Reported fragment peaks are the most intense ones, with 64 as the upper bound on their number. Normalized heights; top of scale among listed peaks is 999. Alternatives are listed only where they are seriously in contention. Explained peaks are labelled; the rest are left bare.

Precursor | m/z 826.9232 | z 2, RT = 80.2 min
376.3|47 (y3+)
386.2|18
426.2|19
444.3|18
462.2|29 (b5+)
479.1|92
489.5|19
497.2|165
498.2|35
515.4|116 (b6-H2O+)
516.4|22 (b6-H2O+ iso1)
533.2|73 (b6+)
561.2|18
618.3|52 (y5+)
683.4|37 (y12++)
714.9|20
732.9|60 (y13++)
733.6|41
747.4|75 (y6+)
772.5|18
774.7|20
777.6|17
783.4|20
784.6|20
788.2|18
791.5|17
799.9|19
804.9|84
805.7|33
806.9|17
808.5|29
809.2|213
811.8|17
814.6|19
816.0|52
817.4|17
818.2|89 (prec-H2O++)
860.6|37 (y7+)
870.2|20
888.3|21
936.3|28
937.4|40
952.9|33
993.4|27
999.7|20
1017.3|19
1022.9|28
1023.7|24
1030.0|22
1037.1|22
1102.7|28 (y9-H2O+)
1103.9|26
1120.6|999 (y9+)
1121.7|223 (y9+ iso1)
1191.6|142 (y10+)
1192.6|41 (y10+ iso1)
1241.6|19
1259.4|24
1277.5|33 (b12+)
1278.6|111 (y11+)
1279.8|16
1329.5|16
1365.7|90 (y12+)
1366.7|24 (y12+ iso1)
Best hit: STVSSAPYLEELTQK
Confidence in the match: very high
Modified residues: none; Chemical formula: C72H117N17O27; Intensity explained: 61%; Organism: Saccharomyces cerevisiae; Measured neutral mass: 1651.832 Da

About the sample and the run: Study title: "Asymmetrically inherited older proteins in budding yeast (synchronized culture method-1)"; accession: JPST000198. Sample origin: Saccharomyces cerevisiae. Conditions of this sample: material: daughter cells; treatment: alpha-factor synchronization; time: one cell cycle after G1 release; fraction: fraction 5. The proteins were cleaved with trypsin. Tandem mass spectra were obtained on LTQ Orbitrap. Fragments were measured at unit resolution, so match them within 0.5 m/z.